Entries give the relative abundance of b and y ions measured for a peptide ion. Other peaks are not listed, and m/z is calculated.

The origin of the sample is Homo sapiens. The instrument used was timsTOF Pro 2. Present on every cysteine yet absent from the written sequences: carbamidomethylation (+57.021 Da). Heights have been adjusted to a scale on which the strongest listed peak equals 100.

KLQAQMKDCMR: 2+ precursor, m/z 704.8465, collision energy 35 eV
306.159, 11 [y(2)];
370.245, 49 [b(3)];
466.190, 54 [y(3)];
569.341, 48 [b(5)];
581.217, 33 [y(4)];
709.312, 21 [y(5)];
828.476, 64 [b(7)];
840.352, 13 [y(6)];
968.411, 25 [y(7)];
1039.448, 100 [y(8)];
1167.507, 10 [y(9)]

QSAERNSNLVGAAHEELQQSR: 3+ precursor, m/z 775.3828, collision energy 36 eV
390.210, 5 [y(3)];
444.202, 14 [b(8)²⁺];
500.744, 18 [b(9)²⁺];
513.752, 18 [y(8)²⁺];
518.268, 14 [y(4)];
549.270, 5 [y(9)²⁺];
550.278, 10 [b(10)²⁺];
572.279, 11 [b(5)];
578.789, 20 [b(11)²⁺];
584.789, 8 [y(10)²⁺];
613.300, 10 [y(11)²⁺];
614.307, 6 [b(12)²⁺];
631.352, 11 [y(5)];
662.834, 2 [y(12)²⁺];
686.322, 5 [b(6)];
718.355, 3 [b(14)²⁺];
719.376, 5 [y(13)²⁺];
760.395, 15 [y(6)];
776.397, 100 [y(14)²⁺];
847.398, 5 [b(16)²⁺];
887.397, 6 [b(8)];
889.437, 9 [y(7)];
1000.481, 5 [b(9)];
1026.496, 9 [y(8)];
1031.999, 6 [b(19)²⁺];
1075.515, 5 [b(20)²⁺];
1097.533, 6 [y(9)];
1098.541, 5 [y(20)²⁺];
1099.549, 2 [b(10)];
1156.571, 6 [b(11)];
1168.571, 5 [y(10)];
1225.592, 6 [y(11)];
1227.608, 2 [b(12)];
1298.645, 9 [b(13)];
1324.660, 11 [y(12)]

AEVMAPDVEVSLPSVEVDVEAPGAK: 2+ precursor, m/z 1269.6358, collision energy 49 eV
372.224, 64 [y(4)];
502.233, 100 [b(5)];
1041.492, 21 [b(10)];
1241.608, 19 [b(12)];
1297.663, 21 [y(13)]

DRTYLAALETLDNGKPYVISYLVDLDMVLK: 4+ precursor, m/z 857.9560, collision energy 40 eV
359.265, 28 [y(3)];
360.687, 17 [b(6)²⁺];
396.206, 66 [b(7)²⁺];
452.748, 53 [b(8)²⁺];
490.306, 36 [y(4)];
536.246, 8 [b(4)];
567.793, 34 [b(10)²⁺];
605.333, 66 [y(5)];
649.330, 24 [b(5)];
718.417, 8 [y(6)];
720.367, 9 [b(6)];
791.405, 100 [b(7)];
833.444, 48 [y(7)];
904.489, 44 [b(8)];
932.512, 63 [y(8)];
961.486, 8 [b(17)²⁺];
977.042, 17 [y(17)²⁺];
1011.021, 24 [b(18)²⁺];
1033.531, 8 [b(9)];
1045.596, 17 [y(9)];
1091.577, 25 [y(19)²⁺];
1111.079, 20 [b(20)²⁺];
1192.610, 37 [b(21)²⁺];
1208.660, 29 [y(10)];
1247.663, 18 [b(11)];
1295.692, 19 [y(11)];
1319.706, 9 [y(23)²⁺];
1408.776, 34 [y(12)];
1476.733, 17 [b(13)];
1533.754, 20 [b(14)];
1535.776, 8 [b(27)²⁺];
1661.849, 19 [b(15)]

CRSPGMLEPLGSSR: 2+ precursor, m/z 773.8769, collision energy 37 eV
317.139, 45 [b(2)];
519.289, 43 [y(5)];
616.341, 100 [y(6)];
745.384, 22 [y(7)];
931.412, 98 [b(8)];
1230.615, 55 [y(12)]

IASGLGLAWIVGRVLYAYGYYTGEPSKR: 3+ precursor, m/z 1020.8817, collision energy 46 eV
329.182, 57 [b(4)];
390.246, 39 [y(3)];
442.266, 12 [b(5)];
469.241, 61 [y(8)²⁺];
487.299, 100 [y(4)];
499.287, 95 [b(6)];
550.772, 58 [y(9)²⁺];
579.283, 45 [y(10)²⁺];
612.372, 35 [b(7)];
616.341, 12 [y(5)];
660.815, 35 [y(11)²⁺];
673.363, 27 [y(6)];
683.409, 69 [b(8)];
697.419, 25 [b(14)²⁺];
774.410, 73 [y(7)];
777.865, 88 [y(13)²⁺];
835.493, 27 [b(16)²⁺];
871.012, 14 [b(17)²⁺];
937.474, 39 [y(8)];
981.054, 57 [b(19)²⁺];
982.572, 39 [b(10)];
990.502, 42 [y(17)²⁺];
1040.036, 32 [y(18)²⁺];
1081.641, 38 [b(11)];
1096.579, 35 [y(19)²⁺];
1100.537, 33 [y(9)];
1144.117, 68 [b(21)²⁺];
1157.559, 29 [y(10)];
1189.618, 100 [y(20)²⁺];
1225.137, 35 [y(21)²⁺];
1281.679, 14 [y(22)²⁺];
1310.190, 26 [y(23)²⁺];
1320.622, 49 [y(11)];
1366.732, 31 [y(24)²⁺];
1391.659, 37 [y(12)];
1395.242, 30 [y(25)²⁺];
1438.758, 42 [y(26)²⁺];
1474.277, 67 [y(27)²⁺];
1554.722, 100 [y(13)]

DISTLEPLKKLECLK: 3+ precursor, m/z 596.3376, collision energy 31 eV
229.118, 9 [b(2)];
459.776, 87 [y(7)²⁺];
549.270, 36 [y(4)];
564.844, 55 [y(9)²⁺];
629.365, 100 [y(10)²⁺];
662.354, 21 [y(5)];
684.393, 26 [b(12)²⁺];
685.907, 43 [y(11)²⁺];
736.431, 54 [y(12)²⁺];
779.947, 46 [y(13)²⁺];
790.449, 20 [y(6)];
869.461, 73 [b(8)];
918.544, 22 [y(7)];
1031.628, 22 [y(8)];
1128.681, 56 [y(9)];
1257.724, 10 [y(10)];
1370.808, 9 [y(11)]